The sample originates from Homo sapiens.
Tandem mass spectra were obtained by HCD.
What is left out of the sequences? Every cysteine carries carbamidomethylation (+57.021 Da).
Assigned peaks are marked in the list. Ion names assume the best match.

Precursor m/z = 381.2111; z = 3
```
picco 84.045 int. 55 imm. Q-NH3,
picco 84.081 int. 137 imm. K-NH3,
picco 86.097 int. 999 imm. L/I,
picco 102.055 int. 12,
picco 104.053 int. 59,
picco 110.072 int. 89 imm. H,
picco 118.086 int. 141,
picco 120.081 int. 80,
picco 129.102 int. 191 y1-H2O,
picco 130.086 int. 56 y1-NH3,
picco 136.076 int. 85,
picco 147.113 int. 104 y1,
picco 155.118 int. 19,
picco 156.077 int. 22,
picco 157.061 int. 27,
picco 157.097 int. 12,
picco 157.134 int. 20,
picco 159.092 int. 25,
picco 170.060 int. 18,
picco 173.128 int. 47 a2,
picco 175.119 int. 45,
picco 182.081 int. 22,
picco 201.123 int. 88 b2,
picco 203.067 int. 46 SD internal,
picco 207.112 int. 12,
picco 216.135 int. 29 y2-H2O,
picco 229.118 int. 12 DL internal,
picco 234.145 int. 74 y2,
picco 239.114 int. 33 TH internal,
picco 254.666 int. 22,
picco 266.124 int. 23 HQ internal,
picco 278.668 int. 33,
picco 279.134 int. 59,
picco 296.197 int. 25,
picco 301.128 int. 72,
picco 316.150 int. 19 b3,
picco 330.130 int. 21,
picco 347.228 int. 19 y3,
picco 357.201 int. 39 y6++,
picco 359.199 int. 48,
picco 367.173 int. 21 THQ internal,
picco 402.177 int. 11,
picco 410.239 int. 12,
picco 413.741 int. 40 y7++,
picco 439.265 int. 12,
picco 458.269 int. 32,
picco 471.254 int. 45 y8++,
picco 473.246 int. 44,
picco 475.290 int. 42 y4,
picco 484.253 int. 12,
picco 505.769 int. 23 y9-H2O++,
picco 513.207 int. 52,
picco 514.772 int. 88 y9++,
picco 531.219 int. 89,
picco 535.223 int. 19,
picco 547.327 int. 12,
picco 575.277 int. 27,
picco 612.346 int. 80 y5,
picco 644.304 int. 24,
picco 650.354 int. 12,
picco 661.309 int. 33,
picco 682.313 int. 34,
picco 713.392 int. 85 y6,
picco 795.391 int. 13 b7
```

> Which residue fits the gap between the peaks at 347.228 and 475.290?
The gap comes to 128.062. The residue that fits is glutamine (Q), residue mass 128.059.

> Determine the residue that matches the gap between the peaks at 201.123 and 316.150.
A residue mass of 115.027, that of aspartate (D), matches the observed gap of 115.027.

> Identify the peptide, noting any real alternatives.
LSDLTHQISK
Certainty: 0.99